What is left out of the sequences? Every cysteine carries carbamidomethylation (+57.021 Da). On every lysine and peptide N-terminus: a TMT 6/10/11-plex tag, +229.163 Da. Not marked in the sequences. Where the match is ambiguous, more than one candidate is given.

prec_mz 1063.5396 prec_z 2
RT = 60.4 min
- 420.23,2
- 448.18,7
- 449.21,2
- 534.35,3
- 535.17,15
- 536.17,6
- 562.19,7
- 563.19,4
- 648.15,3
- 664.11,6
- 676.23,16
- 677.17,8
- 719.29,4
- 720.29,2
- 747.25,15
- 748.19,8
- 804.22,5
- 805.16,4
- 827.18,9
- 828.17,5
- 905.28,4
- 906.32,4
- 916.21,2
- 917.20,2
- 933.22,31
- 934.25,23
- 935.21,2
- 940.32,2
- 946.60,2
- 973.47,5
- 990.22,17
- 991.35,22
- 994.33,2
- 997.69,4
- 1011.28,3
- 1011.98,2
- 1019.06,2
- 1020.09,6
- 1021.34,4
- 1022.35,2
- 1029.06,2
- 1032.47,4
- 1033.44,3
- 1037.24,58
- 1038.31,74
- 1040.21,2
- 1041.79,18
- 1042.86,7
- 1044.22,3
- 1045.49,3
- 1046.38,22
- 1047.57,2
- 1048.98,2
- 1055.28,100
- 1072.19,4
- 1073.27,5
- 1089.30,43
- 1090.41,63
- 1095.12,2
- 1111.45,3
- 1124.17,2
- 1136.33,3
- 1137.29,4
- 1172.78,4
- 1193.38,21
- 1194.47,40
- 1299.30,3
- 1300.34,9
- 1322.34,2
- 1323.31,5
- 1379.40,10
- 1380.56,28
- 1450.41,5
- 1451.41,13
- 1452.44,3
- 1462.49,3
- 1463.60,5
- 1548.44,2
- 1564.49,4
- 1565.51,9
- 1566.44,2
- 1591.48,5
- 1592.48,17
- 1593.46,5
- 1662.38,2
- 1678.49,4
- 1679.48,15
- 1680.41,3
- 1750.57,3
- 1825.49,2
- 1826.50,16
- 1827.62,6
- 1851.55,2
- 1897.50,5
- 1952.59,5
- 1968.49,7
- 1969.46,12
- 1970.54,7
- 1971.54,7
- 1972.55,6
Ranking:
1) AFNNAGEGVPLYESATTR: 0.99
Modifications: only the fixed ones
Precursor mass error: +0.2 ppm
Bonds covered: 11 of 17
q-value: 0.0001
Organism: Mus musculus
Order not shown by the fragments: A1-N3, S14-R18
Ion assignments: 420.23 a_2+, 535.17 y_5+, 536.17 y_5+ iso1, 562.19 b_3+, 648.15 a_4+, 664.11 y_6+, 676.23 b_4+, 677.17 b_4+ iso1, 719.29 a_5+, 747.25 b_5+, 748.19 b_5+ iso1, 804.22 b_6+, 827.18 y_7+, 828.17 y_7+ iso1, 905.28 a_7+, 916.21 b_7-NH3+, 933.22 b_7+, 934.25 b_7+ iso1, 940.32 y_8+, 990.22 b_8+, 1037.24 y_9+, 1055.28 parent-NH3++, 1072.19 b_9-NH3+, 1089.30 b_9+, 1136.33 y_10+, 1193.38 y_11+, 1299.30 b_11+, 1379.40 y_13+, 1450.41 y_14+, 1462.49 b_12+, 1564.49 y_15+, 1591.48 b_13+

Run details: Organism of origin: Mus musculus. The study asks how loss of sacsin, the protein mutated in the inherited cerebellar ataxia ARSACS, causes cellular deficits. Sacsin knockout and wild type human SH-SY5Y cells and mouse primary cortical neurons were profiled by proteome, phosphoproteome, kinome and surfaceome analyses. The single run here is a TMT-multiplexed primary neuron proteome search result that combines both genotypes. Enzyme used for proteolysis: trypsin. The spectra were recorded with CID fragmentation. The fragment scans are low resolution (about ±0.5 m/z).